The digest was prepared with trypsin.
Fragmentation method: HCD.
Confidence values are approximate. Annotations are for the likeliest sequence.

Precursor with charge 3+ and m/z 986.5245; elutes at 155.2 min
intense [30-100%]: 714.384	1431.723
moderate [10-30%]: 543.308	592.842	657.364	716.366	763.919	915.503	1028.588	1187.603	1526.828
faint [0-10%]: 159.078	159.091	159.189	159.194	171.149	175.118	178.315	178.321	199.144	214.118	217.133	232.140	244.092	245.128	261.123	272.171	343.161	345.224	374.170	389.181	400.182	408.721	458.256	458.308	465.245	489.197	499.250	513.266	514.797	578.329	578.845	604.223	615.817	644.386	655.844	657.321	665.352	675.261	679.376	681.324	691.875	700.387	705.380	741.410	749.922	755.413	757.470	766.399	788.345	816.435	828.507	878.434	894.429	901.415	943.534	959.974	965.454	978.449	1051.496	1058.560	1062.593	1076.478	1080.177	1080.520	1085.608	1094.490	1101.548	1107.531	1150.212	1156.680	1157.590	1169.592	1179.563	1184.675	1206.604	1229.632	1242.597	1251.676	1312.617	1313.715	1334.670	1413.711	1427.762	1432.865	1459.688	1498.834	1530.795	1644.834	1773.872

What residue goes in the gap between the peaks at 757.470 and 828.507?
Here the gap is 71.037, a match for alanine (A) with its residue mass of 71.037.

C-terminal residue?
R (arginine).

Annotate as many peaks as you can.
175.118 (y1+) | 232.140 (y2+) | 345.224 (y3+) | 458.308 (y4+) | 644.386 (y5+) | 757.470 (y6+) | 828.507 (y7+) | 943.534 (y8+) | 1058.560 (y9+) | 1187.603 (y10+) | 1334.670 (y11+) | 1431.723 (y12+) | 716.366 (y12++) | 1530.795 (y13+) | 1644.834 (y14+) | 1773.872 (y15+) | 199.144 (b2+) | 465.245 (b4+) | 578.329 (b5+) | 679.376 (b6+) | 816.435 (b7+) | 408.721 (b7++) | 915.503 (b8+) | 458.256 (b8++) | 1028.588 (b9+) | 514.797 (b9++) | 1085.608 (b10+) | 543.308 (b10++) | 1184.675 (b11+) | 592.842 (b11++) | 1313.715 (b12+) | 657.364 (b12++) | 1427.762 (b13+) | 714.384 (b13++) | 1526.828 (b14+) | 763.919 (b14++) | 1157.590 (b21++) | 1169.592 (y10-H2O+) | 1413.711 (y12-H2O+) | 878.434 (y15-H2O++) | 705.380 (b13-H2O++) | 171.149 (a2+) | 1156.680 (a11+) | 1498.834 (a14+) | 214.118 (internal NV) | 217.133 (internal PF-CO) | 244.092 (internal EN) | 245.128 (internal PF) | 343.161 (internal VEN) | 374.170 (internal PFE) | 400.182 (internal GVEN) | 489.197 (internal PFED) | 604.223 (internal PFEDD) | 675.261 (internal PFEDDA) | 159.091 (imm. W)

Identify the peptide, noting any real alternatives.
{"VVEHLTHVLGVENVPFEDDALWLLGR": "99%"}

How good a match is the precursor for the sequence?
By calculation the m/z is 986.5222, which means an error of +2.4 ppm.

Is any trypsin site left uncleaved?
No site was missed.

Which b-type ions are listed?
b2, b4, b5, b6, b7, b8, b9, b10, b11, b12, b13, b14 and b21.

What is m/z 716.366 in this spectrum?
The m/z 716.366 peak is y12++, meaning the last 12 residues (PFEDDALWLLGR), charge 2+.